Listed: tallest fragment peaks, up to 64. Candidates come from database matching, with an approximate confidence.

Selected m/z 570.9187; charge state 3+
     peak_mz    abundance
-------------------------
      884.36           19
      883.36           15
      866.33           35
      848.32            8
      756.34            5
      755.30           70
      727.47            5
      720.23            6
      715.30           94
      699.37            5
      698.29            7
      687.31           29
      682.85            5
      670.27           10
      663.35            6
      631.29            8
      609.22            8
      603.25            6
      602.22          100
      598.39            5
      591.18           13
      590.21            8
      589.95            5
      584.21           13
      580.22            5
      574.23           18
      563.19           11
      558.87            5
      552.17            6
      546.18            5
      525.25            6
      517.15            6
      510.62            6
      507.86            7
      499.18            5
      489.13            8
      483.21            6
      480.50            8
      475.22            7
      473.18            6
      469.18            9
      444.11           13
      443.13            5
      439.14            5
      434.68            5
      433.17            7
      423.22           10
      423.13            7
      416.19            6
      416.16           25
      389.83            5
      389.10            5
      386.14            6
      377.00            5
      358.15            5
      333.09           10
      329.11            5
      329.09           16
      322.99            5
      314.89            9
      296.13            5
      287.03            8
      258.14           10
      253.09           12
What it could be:
1. DHYGELLQGC[+57.0215]DFEK | firm
Modifications: carbamidomethylation on C10
Elemental formula: C74H107N19O26S
Calculated mass: 1709.7355 Da
Matched intensity: 56%
Bond coverage: 8 of 13
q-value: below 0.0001
Order not shown by the fragments: D1-H2, Y3-G4, C10-D11, F12-K14
Matched peaks: 253.09 -> b2, 258.14 -> y2-18, 333.09 -> int. GC[+57.0215]D, 358.15 -> b6^2+, 423.22 -> y3, 433.17 -> y7-18^2+, 473.18 -> b4, 552.17 -> int. C[+57.0215]DFE, 574.23 -> a5, 584.21 -> b5-18, 602.22 -> b5, 687.31 -> a6, 698.29 -> y5, 715.30 -> b6, 755.30 -> y6, 866.33 -> y7-17, 883.36 -> y7

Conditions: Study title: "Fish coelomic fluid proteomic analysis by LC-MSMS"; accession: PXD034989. Enzyme: trypsin. Data were collected on timsTOF Pro.